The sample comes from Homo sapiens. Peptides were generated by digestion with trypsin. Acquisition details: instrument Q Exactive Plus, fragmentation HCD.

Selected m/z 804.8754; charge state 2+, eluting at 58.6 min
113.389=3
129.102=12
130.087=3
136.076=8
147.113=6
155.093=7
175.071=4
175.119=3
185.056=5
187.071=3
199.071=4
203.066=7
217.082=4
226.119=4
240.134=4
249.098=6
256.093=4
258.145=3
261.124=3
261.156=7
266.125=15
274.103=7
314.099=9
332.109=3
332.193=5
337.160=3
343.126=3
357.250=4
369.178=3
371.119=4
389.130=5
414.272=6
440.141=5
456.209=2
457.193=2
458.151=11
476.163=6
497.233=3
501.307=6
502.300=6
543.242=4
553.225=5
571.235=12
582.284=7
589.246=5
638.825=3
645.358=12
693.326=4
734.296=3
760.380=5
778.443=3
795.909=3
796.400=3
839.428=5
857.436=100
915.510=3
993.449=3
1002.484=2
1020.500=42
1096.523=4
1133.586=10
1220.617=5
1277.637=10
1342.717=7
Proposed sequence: DSEGSLYPDGSSGPLK (very high, 99%)
PTMs: none
Chemical formula: C68H105N17O28
Backbone bonds with an ion: 12 of 15
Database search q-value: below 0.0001
Order taken from the database: D1-S2, G10-S11, P14-L15
Annotated peaks: 857.436 y9, 1020.500 y10, 129.102 y1-H2O, 645.358 y7, 571.235 b6-H2O, 458.151 b5-H2O, 1133.586 y11, 1277.637 y13, 314.099 b3-H2O, 136.076 Imm-Y, 274.103 internal-SEG, 203.066 b2, 476.163 b5, 147.113 y1, 501.307 y5, 414.272 y4, 389.130 b4, 185.056 b2-H2O, 589.246 b6, 760.380 y8, 839.428 y9-H2O, 1220.617 y12, 371.119 b4-H2O, 240.134 internal-GSL-H2O, 175.071 a2, 256.093 internal-SEG-H2O, 357.250 y3, 217.082 internal-SE, 199.071 internal-SE-H2O, 734.296 b7-H2O, 258.145 internal-GSL, 187.071 internal-EG, 332.109 b3, 261.124 internal-YP, 130.087 y1-NH3, 1002.484 y10-H2O
Another precursor seems to contribute: HQAQIDHYLGLANK [z=2] - 261.156 y2, 266.125 b2, 332.193 y3, 337.160 b3, 502.300 y5, 778.443 y7, 915.510 y8, 993.449 b8, 1342.717 y12